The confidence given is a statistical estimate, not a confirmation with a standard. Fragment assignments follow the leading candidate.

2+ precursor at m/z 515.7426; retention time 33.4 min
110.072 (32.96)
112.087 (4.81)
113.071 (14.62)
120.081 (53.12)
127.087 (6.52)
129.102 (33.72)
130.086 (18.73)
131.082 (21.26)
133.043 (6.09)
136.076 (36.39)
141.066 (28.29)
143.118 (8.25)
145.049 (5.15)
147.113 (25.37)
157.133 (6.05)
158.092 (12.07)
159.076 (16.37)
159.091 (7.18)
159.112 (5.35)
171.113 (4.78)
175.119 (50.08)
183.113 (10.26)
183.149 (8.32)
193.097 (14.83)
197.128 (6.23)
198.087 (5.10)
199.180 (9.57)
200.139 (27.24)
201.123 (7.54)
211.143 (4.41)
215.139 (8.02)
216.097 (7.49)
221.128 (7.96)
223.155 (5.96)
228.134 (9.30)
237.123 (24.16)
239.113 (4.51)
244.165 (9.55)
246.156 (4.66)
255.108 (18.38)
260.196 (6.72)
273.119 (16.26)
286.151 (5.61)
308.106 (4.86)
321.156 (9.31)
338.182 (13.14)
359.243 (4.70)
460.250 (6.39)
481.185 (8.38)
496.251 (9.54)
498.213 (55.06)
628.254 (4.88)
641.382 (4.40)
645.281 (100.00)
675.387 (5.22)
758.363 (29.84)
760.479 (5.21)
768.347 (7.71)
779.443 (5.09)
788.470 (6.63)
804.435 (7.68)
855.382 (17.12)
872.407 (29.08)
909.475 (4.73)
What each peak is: y4 = 645.281; y3 = 498.213; immonium F = 120.081; y1 = 175.119; immonium Y = 136.076; y5 = 758.363; y6 = 872.407; b2-H2O = 141.066; NL-CO internal = 200.139; a2 = 131.082; b3-H2O = 255.108; y6-NH3 = 855.382; b2 = 159.076; b3 = 273.119; y2 = 338.182; y1-NH3 = 158.092; y2-NH3 = 321.156; NL internal = 228.134; y3-NH3 = 481.185; TN internal = 216.097; immonium C(cam) = 133.043; TN-H2O internal = 198.087; y4-NH3 = 628.254; FC[+57.0215] internal = 308.106; immonium R-NH3 = 112.087
Peptide candidates:
  GTNLFC[+57.0215]YR [99%]
Calculated mass: 1029.4702 Da
Explained intensity: 61%
Backbone bonds with an ion: 6 of 7
Stretches of unproven order: G1-T2

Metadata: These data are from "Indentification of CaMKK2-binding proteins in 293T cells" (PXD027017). The biological source of the sample is Homo sapiens. Conditions of this sample: strain: HEK293T; material: cells; genotype: overexpression of Flag-CaMKK2; treatment: pull-down with bait Flag-CaMKK2; extract: anti-Flag immunoprecipitate. Cleavage enzyme: trypsin. The measurements used Q Exactive as the mass spectrometer and HCD for fragmentation.